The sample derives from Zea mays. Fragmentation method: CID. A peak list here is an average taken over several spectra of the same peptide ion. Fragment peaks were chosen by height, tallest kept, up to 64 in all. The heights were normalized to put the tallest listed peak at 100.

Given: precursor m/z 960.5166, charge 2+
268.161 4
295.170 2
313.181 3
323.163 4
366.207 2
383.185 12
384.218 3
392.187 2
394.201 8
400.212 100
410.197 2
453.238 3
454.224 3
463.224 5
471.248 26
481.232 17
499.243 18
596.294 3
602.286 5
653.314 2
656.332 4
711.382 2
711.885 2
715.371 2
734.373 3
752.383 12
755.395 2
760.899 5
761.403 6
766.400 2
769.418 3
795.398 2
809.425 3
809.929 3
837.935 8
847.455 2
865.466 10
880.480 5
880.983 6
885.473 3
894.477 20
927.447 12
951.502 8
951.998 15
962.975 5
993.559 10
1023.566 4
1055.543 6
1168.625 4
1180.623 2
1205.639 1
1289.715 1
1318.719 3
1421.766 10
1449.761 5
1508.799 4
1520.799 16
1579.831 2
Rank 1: GPSVASPGVLKPDIMAPGLN [99%]
Elemental formula: C85H142N22O26S
Calculated monoisotopic mass: 1919.0186 Da
Share of listed intensity explained: 86%
Fragment annotation:
- int. PGL, 268.161
- b_4-H2O+, 323.163
- y_4-NH3+, 383.185
- b_5-H2O+, 394.201
- y_4+, 400.212
- y_5-NH3+, 454.224
- y_5+, 471.248
- b_6-H2O+, 481.232
- b_6+, 499.243
- b_7+, 596.294
- y_6+, 602.286
- b_8+, 653.314
- y_14++, 711.382
- y_14++ 13C, 711.885
- y_7+, 715.371
- b_9-H2O+, 734.373
- b_9+, 752.383
- b_16++, 760.899
- b_16++ 13C, 761.403
- b_17++, 809.425
- b_17++ 13C, 809.929
- b_18++, 837.935
- b_10-H2O+, 847.455
- b_10+, 865.466
- b_19-H2O++, 885.473
- b_19++, 894.477
- y_9+, 927.447
- p-H2O++, 951.502
- p-NH3++, 951.998
- b_11+, 993.559
- y_10+, 1055.543
- y_11+, 1168.625
- b_13+, 1205.639
- b_14+, 1318.719
- y_14+, 1421.766
- b_15+, 1449.761
- y_15+, 1508.799
- b_16+, 1520.799
- y_16+, 1579.831